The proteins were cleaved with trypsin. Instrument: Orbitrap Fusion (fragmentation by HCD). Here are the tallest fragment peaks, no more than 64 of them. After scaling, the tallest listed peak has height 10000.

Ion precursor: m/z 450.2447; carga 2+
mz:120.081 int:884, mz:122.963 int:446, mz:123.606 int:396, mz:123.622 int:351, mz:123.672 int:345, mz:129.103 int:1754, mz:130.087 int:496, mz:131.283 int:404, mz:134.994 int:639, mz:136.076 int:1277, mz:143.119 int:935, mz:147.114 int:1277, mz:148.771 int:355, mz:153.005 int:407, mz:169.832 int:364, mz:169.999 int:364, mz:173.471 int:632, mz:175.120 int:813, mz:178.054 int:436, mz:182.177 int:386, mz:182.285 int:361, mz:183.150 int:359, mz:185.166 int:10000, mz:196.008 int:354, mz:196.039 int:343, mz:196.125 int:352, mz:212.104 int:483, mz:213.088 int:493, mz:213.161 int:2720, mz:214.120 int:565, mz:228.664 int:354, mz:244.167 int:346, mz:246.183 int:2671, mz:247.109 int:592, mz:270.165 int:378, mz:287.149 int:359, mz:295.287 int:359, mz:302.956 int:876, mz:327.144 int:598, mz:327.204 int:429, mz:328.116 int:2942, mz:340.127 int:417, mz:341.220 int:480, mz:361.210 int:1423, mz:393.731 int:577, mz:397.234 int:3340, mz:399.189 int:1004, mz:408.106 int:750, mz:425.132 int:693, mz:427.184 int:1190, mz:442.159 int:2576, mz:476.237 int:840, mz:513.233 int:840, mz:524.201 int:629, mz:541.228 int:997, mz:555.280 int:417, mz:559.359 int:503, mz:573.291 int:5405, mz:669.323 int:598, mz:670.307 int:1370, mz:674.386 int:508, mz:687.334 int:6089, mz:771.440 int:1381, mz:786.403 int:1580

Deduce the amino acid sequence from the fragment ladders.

The precursor has m/z 450.2447 and charge 2+, which gives a neutral mass of 898.475 Da.

y series, C-terminal end first, starting from the mass of water plus a proton (19.018):
y1 147.114: +128.096 = K
y2 246.183: +99.069 = V
y3 361.210: +115.027 = D
y4 476.237: +115.027 = D
y5 573.291: +97.054 = P
y6 687.334: +114.043 = N
y7 786.403: +99.069 = V
Difference between MH+ and the last y ion: 113.08 = L/I

b series from the N-terminal end, starting value H+ (1.007):
b2 213.161: +212.154 = perhaps L/I + V (order unknown)
b3 327.204: +114.043 = N

Peptide match LVNPDDVK; calc. mass 898.476 Da. The steps do not tell L from I, so the letters chosen there are not shown by the ladders.

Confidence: 99%
Fragment ions:
185.166 → a(2)
687.334 → y(6)
573.291 → y(5)
328.116 → int. PDD
213.161 → b(2)
246.183 → y(2)
442.159 → int. NPDD
129.103 → y(1)-H2O
786.403 → y(7)
361.210 → y(3)
670.307 → y(6)-NH3
147.114 → y(1)
427.184 → int. PDDV
476.237 → y(4)
669.323 → y(6)-H2O
214.120 → int. VN
130.087 → y(1)-NH3
213.088 → int. PD
212.104 → int. NP
327.204 → b(3)
555.280 → y(5)-H2O
287.149 → y(5)++